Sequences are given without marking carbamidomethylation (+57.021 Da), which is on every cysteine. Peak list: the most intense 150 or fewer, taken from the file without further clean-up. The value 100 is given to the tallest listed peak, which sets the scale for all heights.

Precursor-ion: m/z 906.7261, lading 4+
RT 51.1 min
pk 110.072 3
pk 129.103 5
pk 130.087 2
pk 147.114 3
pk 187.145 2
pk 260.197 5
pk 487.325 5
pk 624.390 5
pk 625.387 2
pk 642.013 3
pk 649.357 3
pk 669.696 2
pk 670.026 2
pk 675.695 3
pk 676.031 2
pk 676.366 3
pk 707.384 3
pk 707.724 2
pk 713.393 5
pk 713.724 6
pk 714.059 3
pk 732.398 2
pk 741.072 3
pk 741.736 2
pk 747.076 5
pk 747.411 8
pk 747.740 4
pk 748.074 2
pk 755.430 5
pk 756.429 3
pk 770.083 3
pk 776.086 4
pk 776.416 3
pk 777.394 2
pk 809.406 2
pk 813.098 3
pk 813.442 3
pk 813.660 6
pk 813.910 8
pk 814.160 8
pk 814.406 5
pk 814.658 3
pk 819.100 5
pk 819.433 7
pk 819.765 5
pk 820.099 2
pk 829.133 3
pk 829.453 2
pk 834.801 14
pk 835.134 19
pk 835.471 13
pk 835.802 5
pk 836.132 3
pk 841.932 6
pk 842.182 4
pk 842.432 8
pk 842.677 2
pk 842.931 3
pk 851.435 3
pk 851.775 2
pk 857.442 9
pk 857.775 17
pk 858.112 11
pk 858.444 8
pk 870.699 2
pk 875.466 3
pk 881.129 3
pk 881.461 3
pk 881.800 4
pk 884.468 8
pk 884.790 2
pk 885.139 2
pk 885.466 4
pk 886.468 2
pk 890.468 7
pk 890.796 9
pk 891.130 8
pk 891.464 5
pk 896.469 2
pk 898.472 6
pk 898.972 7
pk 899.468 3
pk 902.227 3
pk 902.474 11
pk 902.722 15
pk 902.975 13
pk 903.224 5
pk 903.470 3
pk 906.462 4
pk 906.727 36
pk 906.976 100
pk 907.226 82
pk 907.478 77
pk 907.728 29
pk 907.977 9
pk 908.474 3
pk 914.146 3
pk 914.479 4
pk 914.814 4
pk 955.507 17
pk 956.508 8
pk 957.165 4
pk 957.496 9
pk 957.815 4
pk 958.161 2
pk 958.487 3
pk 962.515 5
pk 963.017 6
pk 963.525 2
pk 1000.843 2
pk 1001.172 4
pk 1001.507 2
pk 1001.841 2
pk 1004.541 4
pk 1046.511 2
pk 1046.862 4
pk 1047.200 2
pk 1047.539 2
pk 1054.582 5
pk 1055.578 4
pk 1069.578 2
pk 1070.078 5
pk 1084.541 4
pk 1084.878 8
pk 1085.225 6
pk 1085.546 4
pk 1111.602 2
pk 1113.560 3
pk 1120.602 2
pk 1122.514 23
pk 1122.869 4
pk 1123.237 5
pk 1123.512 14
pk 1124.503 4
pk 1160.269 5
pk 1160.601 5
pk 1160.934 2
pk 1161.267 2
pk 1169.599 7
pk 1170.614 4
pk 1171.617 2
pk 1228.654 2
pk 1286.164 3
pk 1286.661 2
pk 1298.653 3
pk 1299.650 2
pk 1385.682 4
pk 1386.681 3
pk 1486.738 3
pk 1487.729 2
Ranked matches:
- SGARFHTSYDKRYIIKTITSEDVAEMHNILK (99%)
Mods: none
Formula: C160H255N45O49S
Monoisotopic mass: 3622.8566 Da
Error: +5.2 ppm
Bond coverage: 18 of 30
Neutral mass: 3622.875 Da
Peak labels:
mz,ion
906.98,parent 4+ iso1
907.23,parent 4+ iso2
907.48,parent 4+ iso3
906.73,parent 4+
1122.51,b10
835.13,y21 3+ iso1
857.78,b22 3+ iso1
955.51,y8
902.72,parent-NH3 4+ iso1
834.80,y21 3+
1123.51,b10 iso1
902.98,parent-NH3 4+ iso2
835.47,y21 3+ iso2
902.47,parent-NH3 4+
858.11,b22 3+ iso2
957.50,b25 3+ iso1
890.80,b23 3+ iso1
857.44,b22 3+
956.51,y8 iso1
842.43,y15-NH3 2+
747.41,b19 3+ iso1
858.44,b22 3+ iso3
884.47,y7
891.13,b23 3+ iso2
1084.88,b28 3+ iso1
890.47,b23 3+
1169.60,y10
819.43,b21 3+ iso1
898.97,b15 2+ iso1
713.72,b18 3+ iso1
963.02,b16 2+ iso1
898.47,b15 2+
841.93,b14 2+
260.20,y2
624.39,y5
755.43,y6
962.52,b16 2+
747.08,b19 3+
819.10,b21 3+
835.80,y21 3+ iso3
713.39,b18 3+
903.22,parent-NH3 4+ iso3
1054.58,y9
891.46,b23 3+ iso3
1070.08,b18 2+ iso1
129.10,y1-H2O
819.77,b21 3+ iso2
487.33,y4
914.48,b24 3+ iso1
747.74,b19 3+ iso2
957.17,b25 3+
1385.68,y12
914.81,b24 3+ iso2
776.09,b20 3+
885.47,y7 iso1
1055.58,y9 iso1
1004.54,b17-NH3 2+
1001.17,b26 3+ iso1
1084.54,b28 3+
1486.74,y13
676.37,b17 3+ iso2
776.42,b20 3+ iso1
1386.68,y12 iso1
147.11,y1
842.93,y15-NH3 2+ iso1
899.47,b15 2+ iso2
675.70,b17 3+
1298.65,y11
110.07,imm H
914.15,b24 3+
642.01,b16 3+
756.43,y6 iso1
902.23,parent-H2O 4+
714.06,b18 3+ iso2
1001.51,b26 3+ iso2
1299.65,y11 iso1
187.15,y3 2+
1000.84,b26 3+
1069.58,b18 2+
820.10,b21 3+ iso3
1487.73,y13 iso1
1001.84,b26 3+ iso3
886.47,y7 iso2
130.09,y1-NH3
1111.60,b19-NH3 2+
963.53,b16 2+ iso2
676.03,b17 3+ iso1
1046.51,b27 3+
748.07,b19 3+ iso3

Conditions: The sample comes from Homo sapiens. The protein sample was treated with trypsin for digestion. For these spectra the fragmentation method was HCD.